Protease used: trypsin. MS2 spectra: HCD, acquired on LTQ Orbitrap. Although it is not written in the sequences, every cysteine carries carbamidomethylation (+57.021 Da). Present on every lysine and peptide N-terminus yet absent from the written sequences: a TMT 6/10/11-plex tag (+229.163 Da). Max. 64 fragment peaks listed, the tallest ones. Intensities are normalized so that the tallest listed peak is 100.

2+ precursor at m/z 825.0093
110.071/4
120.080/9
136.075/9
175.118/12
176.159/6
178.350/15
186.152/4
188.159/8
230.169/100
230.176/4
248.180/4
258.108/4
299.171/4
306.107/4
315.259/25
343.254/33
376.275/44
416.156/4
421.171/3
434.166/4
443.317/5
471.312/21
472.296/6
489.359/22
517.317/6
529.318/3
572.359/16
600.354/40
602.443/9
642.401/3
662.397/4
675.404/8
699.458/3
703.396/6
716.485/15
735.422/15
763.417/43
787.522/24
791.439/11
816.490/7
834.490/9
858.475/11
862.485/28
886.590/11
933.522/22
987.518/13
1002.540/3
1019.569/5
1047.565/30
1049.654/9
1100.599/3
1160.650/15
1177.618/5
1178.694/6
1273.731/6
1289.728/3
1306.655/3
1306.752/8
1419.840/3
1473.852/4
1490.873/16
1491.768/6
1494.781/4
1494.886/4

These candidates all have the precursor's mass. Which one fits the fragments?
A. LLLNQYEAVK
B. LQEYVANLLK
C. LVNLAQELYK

Best fit: B
Series b and y, matched ions: 4 for A, 18 for B and 4 for C.

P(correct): 90%
What each peak is: 230.17 -> intact tag | 376.28 -> y1 | 763.42 -> b4 | 600.35 -> b3 | 343.25 -> b1 | 1047.57 -> b7 | 862.49 -> b5 | 315.26 -> a1 | 787.52 -> y5 | 933.52 -> b6 | 489.36 -> y2 | 471.31 -> b2 | 572.36 -> a3 | 735.42 -> a4 | 1160.65 -> b8 | 716.49 -> y4 | 886.59 -> y6 | 136.08 -> immonium Y | 834.49 -> a5 | 602.44 -> y3 | 1049.65 -> y7 | 1306.75 -> y9 | 816.49 -> parent-NH3 2+ | 1273.73 -> b9 | 1178.69 -> y8 | 443.32 -> a2 | 1019.57 -> a7 | 258.11 -> internal QE | 299.17 -> internal ANL | 699.46 -> y4-NH3 | 421.17 -> internal QEY | 1289.73 -> y9-NH3